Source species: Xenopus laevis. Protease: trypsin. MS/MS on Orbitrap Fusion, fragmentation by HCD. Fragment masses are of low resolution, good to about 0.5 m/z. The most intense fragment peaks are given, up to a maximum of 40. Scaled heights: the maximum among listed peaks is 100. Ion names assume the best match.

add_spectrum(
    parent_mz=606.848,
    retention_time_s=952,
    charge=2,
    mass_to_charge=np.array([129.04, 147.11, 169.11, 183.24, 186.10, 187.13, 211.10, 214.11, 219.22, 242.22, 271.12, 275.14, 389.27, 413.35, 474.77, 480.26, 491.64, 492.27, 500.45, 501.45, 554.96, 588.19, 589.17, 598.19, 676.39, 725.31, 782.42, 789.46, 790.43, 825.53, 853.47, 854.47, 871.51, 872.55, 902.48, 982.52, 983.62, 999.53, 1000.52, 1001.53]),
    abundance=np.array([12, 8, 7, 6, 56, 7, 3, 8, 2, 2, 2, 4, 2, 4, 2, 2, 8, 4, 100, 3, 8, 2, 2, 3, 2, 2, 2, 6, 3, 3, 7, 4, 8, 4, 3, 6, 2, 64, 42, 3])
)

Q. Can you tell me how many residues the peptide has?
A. 11 residues in total.

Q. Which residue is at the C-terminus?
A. Residue: lysine (K).

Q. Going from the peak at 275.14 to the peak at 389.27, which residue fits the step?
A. That is a gap of 114.13, so it matches asparagine (N) (residue mass 114.04).

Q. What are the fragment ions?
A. 147.11 y1, 275.14 y3, 389.27 y4, 789.46 y7, 902.48 y8, 999.53 y9, 500.45 y9^2+, 214.11 b2, 129.04 y1-H2O, 982.52 y9-NH3, 186.10 a2, 790.43 y7 isotope, 983.62 y9-NH3 isotope, 1000.52 y9 isotope

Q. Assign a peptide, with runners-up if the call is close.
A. NVPIIRMNGAK (prob. 99%)

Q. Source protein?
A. Zona pellucida sperm-binding protein 3 (XELAEV_18019354mg, A0A974HUC6), residues 152 to 162; the same sequence is also encoded elsewhere (other genes: 2).